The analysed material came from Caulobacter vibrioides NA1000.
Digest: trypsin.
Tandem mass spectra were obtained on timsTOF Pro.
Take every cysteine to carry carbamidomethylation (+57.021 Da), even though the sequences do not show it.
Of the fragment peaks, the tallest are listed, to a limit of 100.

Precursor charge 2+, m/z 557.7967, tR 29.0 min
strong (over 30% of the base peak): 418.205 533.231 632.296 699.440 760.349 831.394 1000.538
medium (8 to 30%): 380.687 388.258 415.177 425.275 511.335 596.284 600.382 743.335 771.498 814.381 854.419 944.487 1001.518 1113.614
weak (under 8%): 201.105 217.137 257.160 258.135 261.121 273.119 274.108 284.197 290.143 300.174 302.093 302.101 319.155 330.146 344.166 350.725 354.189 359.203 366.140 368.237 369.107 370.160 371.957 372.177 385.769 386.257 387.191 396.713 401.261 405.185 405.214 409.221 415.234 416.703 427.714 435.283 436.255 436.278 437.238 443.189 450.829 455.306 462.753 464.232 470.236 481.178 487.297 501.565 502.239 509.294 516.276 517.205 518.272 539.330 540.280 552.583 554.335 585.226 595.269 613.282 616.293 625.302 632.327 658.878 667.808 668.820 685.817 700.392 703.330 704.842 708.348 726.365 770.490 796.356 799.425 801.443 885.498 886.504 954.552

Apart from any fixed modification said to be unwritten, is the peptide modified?
None to report.

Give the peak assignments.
{"y2-NH3": 273.119, "b3": 284.197, "y2": 290.143, "y6-NH3²⁺": 372.177, "y6²⁺": 380.687, "y3": 418.205, "y8-NH3²⁺": 464.232, "y4": 533.231, "y5": 632.296, "y6-NH3": 743.335, "y6": 760.349, "y7-NH3": 814.381, "y7": 831.394, "y8": 944.487}

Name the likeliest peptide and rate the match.
GLLAQVDQDR - near certain, 99%
Likely also present: MIVAVIKPSR/2 at m/z 557.34, with y3 359.203, y4 487.297, y5 600.382, y7 770.490